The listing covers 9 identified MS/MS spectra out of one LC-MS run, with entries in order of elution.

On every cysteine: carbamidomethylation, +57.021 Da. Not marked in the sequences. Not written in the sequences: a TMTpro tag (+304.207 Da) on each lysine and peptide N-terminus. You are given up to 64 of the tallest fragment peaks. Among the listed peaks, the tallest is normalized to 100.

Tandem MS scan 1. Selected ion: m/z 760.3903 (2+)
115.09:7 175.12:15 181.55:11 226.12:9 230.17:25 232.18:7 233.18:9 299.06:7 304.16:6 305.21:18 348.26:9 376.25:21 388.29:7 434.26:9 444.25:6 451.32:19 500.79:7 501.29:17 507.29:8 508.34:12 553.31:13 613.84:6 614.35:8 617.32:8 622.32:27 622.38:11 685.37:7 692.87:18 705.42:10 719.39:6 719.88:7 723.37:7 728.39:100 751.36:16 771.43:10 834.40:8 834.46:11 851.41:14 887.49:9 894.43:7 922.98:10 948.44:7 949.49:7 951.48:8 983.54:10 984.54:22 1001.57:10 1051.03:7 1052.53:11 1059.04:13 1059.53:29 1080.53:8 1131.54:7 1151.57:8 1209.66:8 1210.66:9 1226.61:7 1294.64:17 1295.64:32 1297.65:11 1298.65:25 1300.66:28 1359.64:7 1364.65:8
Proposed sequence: AMDEM(ox)NGK - fairly confident
PTMs: oxidation on M5; Formula: C50[13C]14H108N12[15N]4O21S2; Explained intensity: 36%
Annotation:
115.09 7 ?
175.12 15 ?
181.55 11 ?
226.12 9 ?
230.17 25 ?
232.18 7 ?
233.18 9 ?
299.06 7 ?
304.16 6 ?
305.21 18 whole tag
348.26 9 a1
376.25 21 b1
388.29 7 ?
434.26 9 ?
444.25 6 ?
451.32 19 y1
500.79 7 ?
501.29 17 ?
507.29 8 b2
508.34 12 y2
553.31 13 ?
613.84 6 ?
614.35 8 ?
617.32 8 ?
622.32 27 b3
622.38 11 y3
685.37 7 ?
692.87 18 ?
705.42 10 y4-CH4SO
719.39 6 ?
719.88 7 ?
723.37 7 a4
728.39 100 precursor-CH4SO(2+)
751.36 16 b4
771.43 10 ?
834.40 8 b5-CH4SO
834.46 11 y5-CH4SO
851.41 14 ?
887.49 9 ?
894.43 7 ?
922.98 10 ?
948.44 7 b6-CH4SO
949.49 7 y6-CH4SO
951.48 8 ?
983.54 10 ?
984.54 22 ?
1001.57 10 ?
1051.03 7 ?
1052.53 11 ?
1059.04 13 ?
1059.53 29 ?
1080.53 8 y7-CH4SO
1131.54 7 ?
1151.57 8 ?
1209.66 8 ?
1210.66 9 ?
1226.61 7 ?
1294.64 17 ?
1295.64 32 ?
1297.65 11 ?
1298.65 25 ?
1300.66 28 ?
1359.64 7 ?
1364.65 8 ?

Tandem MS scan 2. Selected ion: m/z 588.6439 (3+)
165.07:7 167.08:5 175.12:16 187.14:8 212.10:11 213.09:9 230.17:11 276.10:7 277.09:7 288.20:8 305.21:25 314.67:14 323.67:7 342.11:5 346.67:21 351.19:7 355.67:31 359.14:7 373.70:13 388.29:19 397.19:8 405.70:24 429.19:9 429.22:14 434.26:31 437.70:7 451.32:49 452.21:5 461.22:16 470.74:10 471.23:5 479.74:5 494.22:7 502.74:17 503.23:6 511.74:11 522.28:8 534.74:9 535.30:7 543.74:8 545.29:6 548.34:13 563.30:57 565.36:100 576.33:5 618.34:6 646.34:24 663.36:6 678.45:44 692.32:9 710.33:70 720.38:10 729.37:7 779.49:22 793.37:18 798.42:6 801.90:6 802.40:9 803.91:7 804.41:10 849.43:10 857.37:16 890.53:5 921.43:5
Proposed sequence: EEM(ox)M(ox)QTLNK - confident
PTMs: oxidation on M3 and oxidation on M4; Formula: C61[13C]14H128N14[15N]4O25S2; Explained intensity: 53%
Annotation:
165.07 7 ?
167.08 5 ?
175.12 16 ?
187.14 8 ?
212.10 11 ?
213.09 9 ?
230.17 11 ?
276.10 7 internal M(ox)Q
277.09 7 internal EM(ox)
288.20 8 ?
305.21 25 whole tag
314.67 14 ?
323.67 7 ?
342.11 5 ?
346.67 21 ?
351.19 7 ?
355.67 31 ?
359.14 7 ?
373.70 13 ?
388.29 19 ?
397.19 8 ?
405.70 24 ?
429.19 9 ?
429.22 14 ?
434.26 31 b1
437.70 7 ?
451.32 49 y1
452.21 5 ?
461.22 16 ?
470.74 10 ?
471.23 5 ?
479.74 5 ?
494.22 7 ?
502.74 17 ?
503.23 6 ?
511.74 11 ?
522.28 8 ?
534.74 9 ?
535.30 7 a2
543.74 8 ?
545.29 6 b2-H2O
548.34 13 y2-NH3
563.30 57 b2
565.36 100 y2
576.33 5 ?
618.34 6 ?
646.34 24 b3-CH4SO
663.36 6 ?
678.45 44 y3
692.32 9 b3-H2O
710.33 70 b3
720.38 10 ?
729.37 7 ?
779.49 22 y4
793.37 18 b4-CH4SO
798.42 6 ?
801.90 6 ?
802.40 9 ?
803.91 7 ?
804.41 10 ?
849.43 10 ?
857.37 16 b4
890.53 5 y5-NH3
921.43 5 b5-CH4SO

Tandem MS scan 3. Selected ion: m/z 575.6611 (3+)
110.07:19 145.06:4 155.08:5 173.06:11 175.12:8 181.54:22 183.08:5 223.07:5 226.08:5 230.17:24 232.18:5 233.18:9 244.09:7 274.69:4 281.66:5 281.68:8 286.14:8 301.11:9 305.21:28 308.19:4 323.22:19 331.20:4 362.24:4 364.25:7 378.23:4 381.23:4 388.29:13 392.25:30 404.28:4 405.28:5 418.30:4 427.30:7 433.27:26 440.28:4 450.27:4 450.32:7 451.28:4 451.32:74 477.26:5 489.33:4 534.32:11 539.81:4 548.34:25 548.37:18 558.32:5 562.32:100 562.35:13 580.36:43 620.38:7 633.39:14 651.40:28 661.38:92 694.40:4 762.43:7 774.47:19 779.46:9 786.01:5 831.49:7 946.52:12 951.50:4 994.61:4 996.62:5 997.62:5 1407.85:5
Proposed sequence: QEVIGDQAEK - confident
PTMs: only the fixed ones; Formula: C62[13C]14H127N15[15N]4O25; Explained intensity: 63%
Annotation:
110.07 19 ?
145.06 4 internal GD-CO
155.08 5 ?
173.06 11 internal GD
175.12 8 ?
181.54 22 ?
183.08 5 ?
223.07 5 ?
226.08 5 ?
230.17 24 ?
232.18 5 ?
233.18 9 ?
244.09 7 internal DQ
274.69 4 ?
281.66 5 ?
281.68 8 y2-H2O(2+)
286.14 8 internal IGD
301.11 9 internal GDQ
305.21 28 whole tag
308.19 4 ?
323.22 19 ?
331.20 4 ?
362.24 4 ?
364.25 7 ?
378.23 4 ?
381.23 4 y4-H2O(2+)
388.29 13 ?
392.25 30 ?
404.28 4 ?
405.28 5 a1
418.30 4 ?
427.30 7 ?
433.27 26 b1
440.28 4 ?
450.27 4 ?
450.32 7 ?
451.28 4 ?
451.32 74 y1
477.26 5 ?
489.33 4 ?
534.32 11 a2
539.81 4 ?
548.34 25 ?
548.37 18 ?
558.32 5 ?
562.32 100 b2
562.35 13 y2-H2O
580.36 43 y2
620.38 7 ?
633.39 14 a3
651.40 28 y3
661.38 92 b3
694.40 4 ?
762.43 7 y4-NH3
774.47 19 b4
779.46 9 y4
786.01 5 ?
831.49 7 b5
946.52 12 b6
951.50 4 y6
994.61 4 ?
996.62 5 ?
997.62 5 ?
1407.85 5 ?

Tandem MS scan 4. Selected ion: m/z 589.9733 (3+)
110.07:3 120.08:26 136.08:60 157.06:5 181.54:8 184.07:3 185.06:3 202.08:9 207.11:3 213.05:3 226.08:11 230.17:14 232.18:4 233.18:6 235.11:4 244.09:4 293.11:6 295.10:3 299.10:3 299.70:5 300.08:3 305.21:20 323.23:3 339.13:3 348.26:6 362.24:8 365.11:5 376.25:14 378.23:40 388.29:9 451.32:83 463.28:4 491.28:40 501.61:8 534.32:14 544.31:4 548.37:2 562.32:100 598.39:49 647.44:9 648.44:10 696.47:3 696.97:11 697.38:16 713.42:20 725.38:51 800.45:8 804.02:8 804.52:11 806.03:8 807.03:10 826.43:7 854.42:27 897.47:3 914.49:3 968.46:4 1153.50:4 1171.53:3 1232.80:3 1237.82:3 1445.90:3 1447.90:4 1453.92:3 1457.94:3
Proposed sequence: GEAYENSDFK - confident
PTMs: only the fixed ones; Formula: C66[13C]14H120N14[15N]4O26; Explained intensity: 72%
Annotation:
110.07 3 ?
120.08 26 imm F
136.08 60 imm Y
157.06 5 ?
181.54 8 ?
184.07 3 internal NS-H2O
185.06 3 ?
202.08 9 internal NS
207.11 3 internal AY-CO
213.05 3 ?
226.08 11 internal EN-H2O
230.17 14 ?
232.18 4 ?
233.18 6 ?
235.11 4 internal AY
244.09 4 internal EN
293.11 6 internal YE
295.10 3 ?
299.10 3 ?
299.70 5 y2(2+)
300.08 3 ?
305.21 20 whole tag
323.23 3 ?
339.13 3 ?
348.26 6 ?
362.24 8 b1
365.11 5 ?
376.25 14 ?
378.23 40 ?
388.29 9 ?
451.32 83 y1
463.28 4 a2
491.28 40 b2
501.61 8 ?
534.32 14 a3
544.31 4 b3-H2O
548.37 2 ?
562.32 100 b3
598.39 49 y2
647.44 9 ?
648.44 10 ?
696.47 3 ?
696.97 11 ?
697.38 16 a4
713.42 20 y3
725.38 51 b4
800.45 8 y4
804.02 8 ?
804.52 11 ?
806.03 8 ?
807.03 10 ?
826.43 7 a5
854.42 27 b5
897.47 3 y5-NH3
914.49 3 y5
968.46 4 b6
1153.50 4 b8-NH3
1171.53 3 ?
1232.80 3 ?
1237.82 3 ?
1445.90 3 ?
1447.90 4 ?
1453.92 3 ?
1457.94 3 ?

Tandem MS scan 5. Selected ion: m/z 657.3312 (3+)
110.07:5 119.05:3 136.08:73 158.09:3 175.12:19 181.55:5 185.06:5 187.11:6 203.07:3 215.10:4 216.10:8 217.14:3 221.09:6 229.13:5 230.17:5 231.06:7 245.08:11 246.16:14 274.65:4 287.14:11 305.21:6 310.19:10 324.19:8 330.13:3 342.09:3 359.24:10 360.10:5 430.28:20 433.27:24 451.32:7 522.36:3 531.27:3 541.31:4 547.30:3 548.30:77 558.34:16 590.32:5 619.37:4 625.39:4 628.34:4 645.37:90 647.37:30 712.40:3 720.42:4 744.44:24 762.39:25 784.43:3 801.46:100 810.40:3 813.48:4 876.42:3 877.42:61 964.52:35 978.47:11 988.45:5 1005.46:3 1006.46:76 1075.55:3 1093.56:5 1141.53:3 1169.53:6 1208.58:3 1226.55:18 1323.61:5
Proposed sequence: QDVDDEYGVSQALAR - confident
PTMs: only the fixed ones; Formula: C77[13C]7H133N21[15N]2O31; Explained intensity: 91%
Annotation:
110.07 5 ?
119.05 3 ?
136.08 73 imm Y
158.09 3 y1-NH3
175.12 19 y1
181.55 5 ?
185.06 5 ?
187.11 6 internal VS
203.07 3 internal DD-CO
215.10 4 internal DV
216.10 8 internal SQ
217.14 3 ?
221.09 6 internal YG
229.13 5 y2-NH3
230.17 5 ?
231.06 7 internal DD
245.08 11 internal DE
246.16 14 y2
274.65 4 ?
287.14 11 internal SQA
305.21 6 whole tag
310.19 10 ?
324.19 8 ?
330.13 3 internal DVD
342.09 3 internal DDE-H2O
359.24 10 y3
360.10 5 internal DDE
430.28 20 y4
433.27 24 b1
451.32 7 ?
522.36 3 ?
531.27 3 b2-NH3
541.31 4 y5-NH3
547.30 3 ?
548.30 77 b2
558.34 16 y5
590.32 5 ?
619.37 4 a3
625.39 4 ?
628.34 4 y6-NH3
645.37 90 y6
647.37 30 b3
712.40 3 ?
720.42 4 ?
744.44 24 y7
762.39 25 b4
784.43 3 y8-NH3
801.46 100 y8
810.40 3 ?
813.48 4 ?
876.42 3 ?
877.42 61 b5
964.52 35 y9
978.47 11 a6
988.45 5 b6-H2O
1005.46 3 ?
1006.46 76 b6
1075.55 3 y10-H2O
1093.56 5 y10
1141.53 3 a7
1169.53 6 b7
1208.58 3 y11
1226.55 18 b8
1323.61 5 y12

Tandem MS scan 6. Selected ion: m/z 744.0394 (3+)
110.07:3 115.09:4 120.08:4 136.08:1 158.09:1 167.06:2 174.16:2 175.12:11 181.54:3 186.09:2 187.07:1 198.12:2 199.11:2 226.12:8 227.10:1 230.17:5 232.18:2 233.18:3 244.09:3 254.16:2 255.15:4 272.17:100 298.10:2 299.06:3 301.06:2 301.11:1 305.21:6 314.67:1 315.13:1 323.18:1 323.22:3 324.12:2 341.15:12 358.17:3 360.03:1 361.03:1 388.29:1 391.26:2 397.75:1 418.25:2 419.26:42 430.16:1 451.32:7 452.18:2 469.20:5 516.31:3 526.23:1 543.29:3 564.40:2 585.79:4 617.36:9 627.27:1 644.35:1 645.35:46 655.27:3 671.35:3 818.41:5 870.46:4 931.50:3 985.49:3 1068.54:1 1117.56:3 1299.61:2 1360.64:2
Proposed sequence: NPEPQDQGELFQGVDPR - confident
PTMs: only the fixed ones; Formula: C90[13C]7H149N25[15N]2O33; Explained intensity: 82%
Annotation:
110.07 3 ?
115.09 4 ?
120.08 4 imm F
136.08 1 ?
158.09 1 y1-NH3
167.06 2 ?
174.16 2 ?
175.12 11 y1
181.54 3 ?
186.09 2 internal QG
187.07 1 internal GE
198.12 2 internal PQ-CO
199.11 2 internal PE-CO
226.12 8 internal PQ
227.10 1 internal PE
230.17 5 ?
232.18 2 ?
233.18 3 ?
244.09 3 internal QD
254.16 2 y2-H2O
255.15 4 y2-NH3
272.17 100 y2
298.10 2 ?
299.06 3 ?
301.06 2 ?
301.11 1 internal DQG
305.21 6 whole tag
314.67 1 ?
315.13 1 internal QGE
323.18 1 ?
323.22 3 ?
324.12 2 ?
341.15 12 internal PQD
358.17 3 ?
360.03 1 ?
361.03 1 ?
388.29 1 ?
391.26 2 a1
397.75 1 ?
418.25 2 ?
419.26 42 b1
430.16 1 internal DQGE
451.32 7 ?
452.18 2 ?
469.20 5 internal PQDQ
516.31 3 b2
526.23 1 internal PQDQG
543.29 3 y5
564.40 2 ?
585.79 4 ?
617.36 9 a3
627.27 1 ?
644.35 1 ?
645.35 46 b3
655.27 3 internal PQDQGE
671.35 3 y6
818.41 5 y7
870.46 4 b5
931.50 3 y8
985.49 3 b6
1068.54 1 ?
1117.56 3 y10
1299.61 2 b9
1360.64 2 y12

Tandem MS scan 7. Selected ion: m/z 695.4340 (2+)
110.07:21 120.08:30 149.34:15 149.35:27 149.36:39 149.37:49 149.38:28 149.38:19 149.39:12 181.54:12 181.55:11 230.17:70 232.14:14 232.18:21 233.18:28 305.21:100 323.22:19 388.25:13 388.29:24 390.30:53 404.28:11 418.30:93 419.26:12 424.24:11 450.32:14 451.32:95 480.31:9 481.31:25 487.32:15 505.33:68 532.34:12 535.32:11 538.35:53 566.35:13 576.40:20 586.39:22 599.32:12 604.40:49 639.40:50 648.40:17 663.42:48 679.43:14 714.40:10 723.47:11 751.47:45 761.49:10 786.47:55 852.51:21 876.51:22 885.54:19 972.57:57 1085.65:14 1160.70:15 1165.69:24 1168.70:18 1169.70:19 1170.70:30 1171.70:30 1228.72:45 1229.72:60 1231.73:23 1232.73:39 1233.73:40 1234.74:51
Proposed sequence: ISVFTSK - confident
PTMs: only the fixed ones; Formula: C52[13C]14H110N10[15N]4O17; Explained intensity: 44%
Annotation:
110.07 21 ?
120.08 30 imm F
149.34 15 ?
149.35 27 ?
149.36 39 ?
149.37 49 ?
149.38 28 ?
149.38 19 ?
149.39 12 ?
181.54 12 ?
181.55 11 ?
230.17 70 ?
232.14 14 ?
232.18 21 ?
233.18 28 ?
305.21 100 whole tag
323.22 19 ?
388.25 13 ?
388.29 24 ?
390.30 53 a1
404.28 11 ?
418.30 93 b1
419.26 12 ?
424.24 11 ?
450.32 14 ?
451.32 95 y1
480.31 9 ?
481.31 25 ?
487.32 15 b2-H2O
505.33 68 b2
532.34 12 ?
535.32 11 ?
538.35 53 y2
566.35 13 ?
576.40 20 a3
586.39 22 b3-H2O
599.32 12 ?
604.40 49 b3
639.40 50 y3
648.40 17 ?
663.42 48 ?
679.43 14 ?
714.40 10 ?
723.47 11 a4
751.47 45 b4
761.49 10 ?
786.47 55 y4
852.51 21 b5
876.51 22 ?
885.54 19 y5
972.57 57 y6
1085.65 14 ?
1160.70 15 ?
1165.69 24 ?
1168.70 18 ?
1169.70 19 ?
1170.70 30 ?
1171.70 30 ?
1228.72 45 ?
1229.72 60 ?
1231.73 23 ?
1232.73 39 ?
1233.73 40 ?
1234.74 51 ?

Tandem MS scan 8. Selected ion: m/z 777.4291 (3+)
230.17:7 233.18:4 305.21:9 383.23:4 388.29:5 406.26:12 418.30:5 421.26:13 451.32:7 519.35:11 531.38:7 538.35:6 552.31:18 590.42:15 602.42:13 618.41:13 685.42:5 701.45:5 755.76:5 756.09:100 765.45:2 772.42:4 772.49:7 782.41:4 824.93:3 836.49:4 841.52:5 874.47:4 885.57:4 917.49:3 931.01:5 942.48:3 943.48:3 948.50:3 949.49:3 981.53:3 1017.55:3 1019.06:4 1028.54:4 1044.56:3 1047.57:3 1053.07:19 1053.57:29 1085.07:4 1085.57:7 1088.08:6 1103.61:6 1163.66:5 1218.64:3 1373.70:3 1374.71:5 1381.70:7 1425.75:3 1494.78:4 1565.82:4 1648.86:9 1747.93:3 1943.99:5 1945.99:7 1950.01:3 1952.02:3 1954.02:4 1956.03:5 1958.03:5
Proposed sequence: TLVM(ox)AIYDFDRFSK - confident
PTMs: oxidation on M4; Formula: C95[13C]14H170N20[15N]4O29S; Explained intensity: 57%
Annotation:
230.17 7 ?
233.18 4 ?
305.21 9 whole tag
383.23 4 ?
388.29 5 ?
406.26 12 b1
418.30 5 ?
421.26 13 y4(2+)
451.32 7 y1
519.35 11 b2
531.38 7 ?
538.35 6 y2
552.31 18 y6(2+)
590.42 15 a3
602.42 13 ?
618.41 13 b3
685.42 5 y3
701.45 5 b4-CH4SO
755.76 5 ?
756.09 100 precursor-CH4SO(3+)
765.45 2 b4
772.42 4 ?
772.49 7 b5-CH4SO
782.41 4 ?
824.93 3 ?
836.49 4 b5
841.52 5 y4
874.47 4 ?
885.57 4 b6-CH4SO
917.49 3 ?
931.01 5 ?
942.48 3 ?
943.48 3 ?
948.50 3 ?
949.49 3 ?
981.53 3 ?
1017.55 3 ?
1019.06 4 ?
1028.54 4 ?
1044.56 3 ?
1047.57 3 ?
1053.07 19 ?
1053.57 29 ?
1085.07 4 ?
1085.57 7 ?
1088.08 6 ?
1103.61 6 y6
1163.66 5 b8-CH4SO
1218.64 3 y7
1373.70 3 ?
1374.71 5 ?
1381.70 7 y8
1425.75 3 b10-CH4SO
1494.78 4 y9
1565.82 4 y10
1648.86 9 y11-CH4SO
1747.93 3 y12-CH4SO
1943.99 5 ?
1945.99 7 ?
1950.01 3 ?
1952.02 3 ?
1954.02 4 ?
1956.03 5 ?
1958.03 5 ?

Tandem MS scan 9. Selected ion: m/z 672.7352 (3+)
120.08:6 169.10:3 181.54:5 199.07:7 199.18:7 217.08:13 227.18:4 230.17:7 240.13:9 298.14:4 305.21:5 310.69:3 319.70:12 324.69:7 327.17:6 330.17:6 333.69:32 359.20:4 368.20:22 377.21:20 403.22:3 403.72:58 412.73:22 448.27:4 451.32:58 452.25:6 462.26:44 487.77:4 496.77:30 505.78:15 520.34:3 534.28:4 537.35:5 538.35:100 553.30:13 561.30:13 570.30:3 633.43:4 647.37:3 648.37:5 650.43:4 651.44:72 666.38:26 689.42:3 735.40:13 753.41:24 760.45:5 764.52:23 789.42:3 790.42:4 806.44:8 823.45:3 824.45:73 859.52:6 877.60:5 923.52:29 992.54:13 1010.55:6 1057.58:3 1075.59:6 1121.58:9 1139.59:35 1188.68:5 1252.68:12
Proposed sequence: M(ox)TLSAVSELILSK - confident
PTMs: oxidation on M1; Formula: C77[13C]14H160N16[15N]4O27S; Explained intensity: 62%
Annotation:
120.08 6 ?
169.10 3 ?
181.54 5 ?
199.07 7 internal SE-H2O
199.18 7 internal LI-CO
217.08 13 internal SE
227.18 4 internal LI
230.17 7 ?
240.13 9 ?
298.14 4 ?
305.21 5 whole tag
310.69 3 ?
319.70 12 ?
324.69 7 ?
327.17 6 ?
330.17 6 internal SEL
333.69 32 ?
359.20 4 ?
368.20 22 ?
377.21 20 ?
403.22 3 ?
403.72 58 ?
412.73 22 ?
448.27 4 ?
451.32 58 y1
452.25 6 b1
462.26 44 ?
487.77 4 ?
496.77 30 ?
505.78 15 ?
520.34 3 y2-H2O
534.28 4 ?
537.35 5 ?
538.35 100 y2
553.30 13 b2
561.30 13 ?
570.30 3 ?
633.43 4 y3-H2O
647.37 3 ?
648.37 5 b3-H2O
650.43 4 ?
651.44 72 y3
666.38 26 b3
689.42 3 b4-CH4SO
735.40 13 b4-H2O
753.41 24 b4
760.45 5 b5-CH4SO
764.52 23 y4
789.42 3 ?
790.42 4 ?
806.44 8 b5-H2O
823.45 3 ?
824.45 73 b5
859.52 6 b6-CH4SO
877.60 5 y5
923.52 29 b6
992.54 13 b7-H2O
1010.55 6 b7
1057.58 3 ?
1075.59 6 b8-CH4SO
1121.58 9 b8-H2O
1139.59 35 b8
1188.68 5 b9-CH4SO
1252.68 12 b9

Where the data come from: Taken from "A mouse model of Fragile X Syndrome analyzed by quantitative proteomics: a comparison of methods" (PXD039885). Taxonomy: Mus musculus. Recorded for this sample: material: cerebellum; tmt mix: wild type and Fmr1 knockout. Digestion enzyme: trypsin. The instrument was Orbitrap Eclipse, and the fragmentation method was HCD.